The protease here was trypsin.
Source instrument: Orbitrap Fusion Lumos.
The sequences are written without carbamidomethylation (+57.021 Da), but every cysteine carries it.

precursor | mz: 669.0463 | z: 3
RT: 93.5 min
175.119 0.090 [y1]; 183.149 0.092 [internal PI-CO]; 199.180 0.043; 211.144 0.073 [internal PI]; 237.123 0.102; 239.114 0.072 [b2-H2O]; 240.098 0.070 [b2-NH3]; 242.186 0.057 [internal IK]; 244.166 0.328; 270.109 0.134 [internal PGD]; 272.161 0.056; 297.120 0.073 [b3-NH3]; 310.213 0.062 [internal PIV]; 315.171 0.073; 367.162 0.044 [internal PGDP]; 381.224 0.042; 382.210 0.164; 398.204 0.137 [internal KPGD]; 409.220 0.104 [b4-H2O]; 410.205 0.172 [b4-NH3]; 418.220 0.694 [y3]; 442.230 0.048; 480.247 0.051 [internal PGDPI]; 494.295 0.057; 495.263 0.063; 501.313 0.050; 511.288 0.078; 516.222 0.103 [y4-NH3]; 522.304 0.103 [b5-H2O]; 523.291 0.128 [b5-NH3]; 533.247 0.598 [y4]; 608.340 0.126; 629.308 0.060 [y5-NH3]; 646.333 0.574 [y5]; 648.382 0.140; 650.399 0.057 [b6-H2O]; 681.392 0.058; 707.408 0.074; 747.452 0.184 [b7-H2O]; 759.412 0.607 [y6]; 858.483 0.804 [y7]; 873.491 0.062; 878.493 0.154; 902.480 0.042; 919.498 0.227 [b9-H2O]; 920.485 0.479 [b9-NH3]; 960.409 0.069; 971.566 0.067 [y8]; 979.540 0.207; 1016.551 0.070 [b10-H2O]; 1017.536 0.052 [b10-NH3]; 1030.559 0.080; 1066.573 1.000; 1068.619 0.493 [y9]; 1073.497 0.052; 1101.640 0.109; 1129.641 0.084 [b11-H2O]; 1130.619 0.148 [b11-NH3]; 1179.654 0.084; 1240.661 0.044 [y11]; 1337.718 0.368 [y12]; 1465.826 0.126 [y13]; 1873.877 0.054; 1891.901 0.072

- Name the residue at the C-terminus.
  R = arginine.

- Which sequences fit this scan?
  1. QQGIIKPGDPIVLLN(+0.98)GWR: 0.99

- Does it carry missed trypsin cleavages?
  No.